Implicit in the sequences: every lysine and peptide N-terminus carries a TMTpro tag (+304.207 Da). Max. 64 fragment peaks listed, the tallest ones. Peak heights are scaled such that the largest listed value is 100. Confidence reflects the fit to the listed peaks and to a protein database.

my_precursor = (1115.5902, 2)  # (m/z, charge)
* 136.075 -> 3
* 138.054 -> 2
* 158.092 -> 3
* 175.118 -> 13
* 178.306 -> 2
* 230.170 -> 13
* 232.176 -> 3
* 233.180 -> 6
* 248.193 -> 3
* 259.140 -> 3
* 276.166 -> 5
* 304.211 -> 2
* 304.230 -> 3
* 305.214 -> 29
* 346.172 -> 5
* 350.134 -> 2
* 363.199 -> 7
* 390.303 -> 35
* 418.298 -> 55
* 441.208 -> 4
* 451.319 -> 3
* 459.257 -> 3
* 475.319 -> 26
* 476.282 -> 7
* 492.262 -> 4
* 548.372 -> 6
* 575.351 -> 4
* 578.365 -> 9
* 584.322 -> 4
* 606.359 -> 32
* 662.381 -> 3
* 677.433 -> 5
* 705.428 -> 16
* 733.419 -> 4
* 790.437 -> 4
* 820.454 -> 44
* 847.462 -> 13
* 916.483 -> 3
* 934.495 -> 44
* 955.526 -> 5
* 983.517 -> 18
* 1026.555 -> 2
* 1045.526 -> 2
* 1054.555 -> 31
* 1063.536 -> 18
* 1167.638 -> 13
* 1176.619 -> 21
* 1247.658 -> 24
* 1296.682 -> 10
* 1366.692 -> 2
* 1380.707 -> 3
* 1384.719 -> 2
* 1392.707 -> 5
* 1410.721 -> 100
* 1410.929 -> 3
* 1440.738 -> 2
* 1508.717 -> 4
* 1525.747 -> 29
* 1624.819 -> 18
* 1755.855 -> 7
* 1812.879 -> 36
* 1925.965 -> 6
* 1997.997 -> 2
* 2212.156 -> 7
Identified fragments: 136.08 -> imm(Y); 158.09 -> y1-NH3; 175.12 -> y1; 259.14 -> y2-NH3; 276.17 -> y2; 305.21 -> cleaved tag; 346.17 -> y3-NH3; 350.13 -> int. DYA; 363.20 -> y3; 390.30 -> a1; 418.30 -> b1; 459.26 -> y4-NH3; 475.32 -> b2; 476.28 -> y4; 575.35 -> y5; 578.37 -> a3; 606.36 -> b3; 662.38 -> y6; 677.43 -> a4; 705.43 -> b4; 733.42 -> y7; 790.44 -> y8; 820.45 -> b5; 847.46 -> y9; 916.48 -> y10-H2O; 934.50 -> y10; 955.53 -> a6; 983.52 -> b6; 1026.56 -> a7; 1045.53 -> y11-H2O; 1054.56 -> b7; 1063.54 -> y11; 1167.64 -> b8; 1176.62 -> y12; 1247.66 -> y13; 1296.68 -> b9; 1392.71 -> y14-H2O; 1410.72 -> y14; 1440.74 -> b11; 1508.72 -> y15-NH3; 1525.75 -> y15; 1624.82 -> y16; 1755.86 -> y17; 1812.88 -> y18
Likeliest peptide: IGMVDYALESGGASVISTR
Conf.: 0.99
PTMs: only the fixed ones | Calculated monoisotopic mass: 2229.1636 Da | Precursor error: +1.0 ppm | Bonds covered: 18 of 18 | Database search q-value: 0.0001 | Measured neutral mass: 2229.166 Da

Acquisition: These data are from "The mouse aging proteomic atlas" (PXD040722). Sample organism: Mus musculus. Sample details: strain: C57BL/6J; genotype: wild type; mixed in run: ages 6, 15, 24 and 30 months. Enzyme: trypsin. Mass spectrometer used: Orbitrap Fusion Lumos.